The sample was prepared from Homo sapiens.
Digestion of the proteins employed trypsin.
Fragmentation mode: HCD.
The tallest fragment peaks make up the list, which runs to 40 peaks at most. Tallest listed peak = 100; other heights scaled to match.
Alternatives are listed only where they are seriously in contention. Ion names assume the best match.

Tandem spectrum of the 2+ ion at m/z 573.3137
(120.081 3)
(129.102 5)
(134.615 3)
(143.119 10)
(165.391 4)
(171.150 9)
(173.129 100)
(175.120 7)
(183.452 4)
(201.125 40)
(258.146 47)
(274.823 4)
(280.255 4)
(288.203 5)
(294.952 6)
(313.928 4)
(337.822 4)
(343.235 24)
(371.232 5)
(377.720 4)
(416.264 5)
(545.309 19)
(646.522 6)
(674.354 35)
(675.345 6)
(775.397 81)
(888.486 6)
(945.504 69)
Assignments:
y1 +R	175.12
y2 +L	288.20
y3 +Q	416.26
y4 +E	545.31
y5 +E	674.35
y6 +T	775.40
y7 +L	888.49
y8 +G	945.50
b2 +SL	201.13
b3 +G	258.15
b4 +L	371.23
a2	173.13
a4	343.24
Call: SLGLTEEQLR
Confidence: 0.99
Competing matches: -
Modified residues: none; Bond coverage: 8 of 9; Organism: Homo sapiens; Measured neutral mass: 1144.613 Da